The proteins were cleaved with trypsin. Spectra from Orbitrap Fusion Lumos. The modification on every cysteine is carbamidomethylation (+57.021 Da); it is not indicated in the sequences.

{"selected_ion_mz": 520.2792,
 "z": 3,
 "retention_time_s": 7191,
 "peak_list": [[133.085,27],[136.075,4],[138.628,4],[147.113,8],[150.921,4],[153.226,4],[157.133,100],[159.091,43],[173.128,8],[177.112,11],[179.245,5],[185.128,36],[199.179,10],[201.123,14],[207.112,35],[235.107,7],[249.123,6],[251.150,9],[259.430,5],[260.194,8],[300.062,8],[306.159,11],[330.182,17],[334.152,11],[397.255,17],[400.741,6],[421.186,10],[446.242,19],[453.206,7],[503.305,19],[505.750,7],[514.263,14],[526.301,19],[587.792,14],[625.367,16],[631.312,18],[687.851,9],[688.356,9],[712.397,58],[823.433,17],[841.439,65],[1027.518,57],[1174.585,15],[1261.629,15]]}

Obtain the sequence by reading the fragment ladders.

The precursor, m/z 520.2792 with charge state 3+, has neutral mass 1557.816 Da.

y ions, from the C-terminus, starting at water plus a proton (19.018):
y1 147.113: +128.095 = K
y2 260.194: +113.081 = L/I
y3 397.255: +137.061 = H
y4 526.301: +129.046 = E
y5 625.367: +99.066 = V
y6 712.397: +87.030 = S
y7 841.439: +129.042 = E
y8 1027.518: +186.079 = W
y9 1174.585: +147.067 = F
y10 1261.629: +87.044 = S
From the last y ion to the intact peptide (MH+): 297.19 = an unresolved gap

The steps fix <gap 297.19>SFWESVEHLK, where a mass stands for residues that they leave open. Any L could be I.

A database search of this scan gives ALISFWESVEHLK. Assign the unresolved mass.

297.19: ALI, 297.205 by calculation
Total: 1557.819 Da calculated, 1557.816 Da from the precursor.

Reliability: confident, 99%
Annotation:
- y1, 147.113
- a2, 157.133
- imm(W), 159.091
- IS-CO internal, 173.128
- b2, 185.128
- IS internal, 201.123
- SF-CO internal, 207.112
- SF internal, 235.107
- HL internal, 251.150
- y2, 260.194
- FW-CO internal, 306.159
- FW internal, 334.152
- y3, 397.255
- SFW internal, 421.186
- SVEH internal, 453.206
- y8-NH3^2, 505.750
- y8^2, 514.263
- y4, 526.301
- y9^2, 587.792
- y5, 625.367
- y10^2, 631.312
- y11^2, 687.851
- y11^2 M+1, 688.356
- y6, 712.397
- y7-H2O, 823.433
- y7, 841.439
- y8, 1027.518
- y9, 1174.585
- y10, 1261.629